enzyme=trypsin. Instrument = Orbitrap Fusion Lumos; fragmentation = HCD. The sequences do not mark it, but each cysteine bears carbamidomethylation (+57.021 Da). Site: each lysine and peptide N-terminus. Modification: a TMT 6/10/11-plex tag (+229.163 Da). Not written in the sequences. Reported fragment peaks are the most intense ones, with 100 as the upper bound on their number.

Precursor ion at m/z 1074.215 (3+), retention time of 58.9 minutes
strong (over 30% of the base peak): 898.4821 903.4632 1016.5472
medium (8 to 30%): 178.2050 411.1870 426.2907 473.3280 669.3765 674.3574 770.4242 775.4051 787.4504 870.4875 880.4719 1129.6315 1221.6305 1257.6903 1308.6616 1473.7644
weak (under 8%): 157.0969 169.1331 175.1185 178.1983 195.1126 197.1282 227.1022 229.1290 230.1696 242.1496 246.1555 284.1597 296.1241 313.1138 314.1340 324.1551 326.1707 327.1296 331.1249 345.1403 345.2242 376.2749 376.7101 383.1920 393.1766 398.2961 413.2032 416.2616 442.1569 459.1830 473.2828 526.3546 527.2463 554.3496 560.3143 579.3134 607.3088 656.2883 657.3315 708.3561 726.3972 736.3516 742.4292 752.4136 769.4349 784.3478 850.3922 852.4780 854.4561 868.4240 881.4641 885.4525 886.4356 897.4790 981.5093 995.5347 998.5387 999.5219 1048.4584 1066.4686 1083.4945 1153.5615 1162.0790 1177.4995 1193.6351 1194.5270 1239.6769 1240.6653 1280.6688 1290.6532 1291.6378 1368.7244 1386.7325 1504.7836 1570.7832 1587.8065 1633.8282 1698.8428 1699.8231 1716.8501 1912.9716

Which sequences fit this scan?
PVQDTQPPESPVENSEQLLQTNSGAVAR (99%)

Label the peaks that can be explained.
b6 at 898.4821, y10 at 1016.5472, y9 at 903.4632, a6 at 870.4875, y8 at 775.4051, b4 at 669.3765, b5 at 770.4242, y11 at 1129.6315, b10 at 1308.6616, b9 at 1221.6305, b6-H2O at 880.4719, y12 at 1257.6903, y7 at 674.3574, b2 at 426.2907, internal PPES at 411.1870, y14 at 1473.7644, y1 at 175.1185, y15 at 1587.8065, y13 at 1386.7325, y22^2+ at 1162.0790, b3 at 554.3496, y9-NH3 at 886.4356, internal PPE at 324.1551, internal PV-CO at 169.1331, y6 at 560.3143, b10-H2O at 1290.6532, whole tag at 230.1696, y2 at 246.1555, b7 at 995.5347, y18 at 1912.9716, y16 at 1716.8501, y5 at 473.2828, y9-H2O at 885.4525, y12-NH3 at 1240.6653, b12 at 1504.7836, y3 at 345.2242, internal PV at 197.1282, b5-H2O at 752.4136, internal PPESPV at 607.3088, internal PVE at 326.1707, a10 at 1280.6688, internal PVENS at 527.2463, y10-NH3 at 999.5219, y10-H2O at 998.5387, internal PES at 314.1340, y16-NH3 at 1699.8231, y4 at 416.2616, y15-NH3 at 1570.7832, b13 at 1633.8282, a9 at 1193.6351, internal ESPV at 413.2032, a2 at 398.2961, y7-NH3 at 657.3315, internal PP at 195.1126, internal PE at 227.1022, y13-H2O at 1368.7244, internal ENS-H2O at 313.1138, b10-NH3 at 1291.6378, y16-H2O at 1698.8428, y12-H2O at 1239.6769, a5 at 742.4292, internal PES-H2O at 296.1241, b6-NH3 at 881.4641, internal PVENSE at 656.2883, y22-NH3^2+ at 1153.5615, y2-NH3 at 229.1290, a3 at 526.3546, internal QL at 242.1496, internal NSEQ at 459.1830, internal ENS at 331.1249, internal QDT at 345.1403, internal QDT-H2O at 327.1296, internal SPV at 284.1597

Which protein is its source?
Mitochondrial antiviral-signaling protein (Mavs, Q8VCF0), residues 143 to 170.

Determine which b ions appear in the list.
b2, b3, b4, b5, b6, b7, b9, b10, b12 and b13.

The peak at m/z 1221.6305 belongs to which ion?
m/z 1221.6305 is labelled b9, which refers to the first 9 residues (PVQDTQPPE), charge 1+.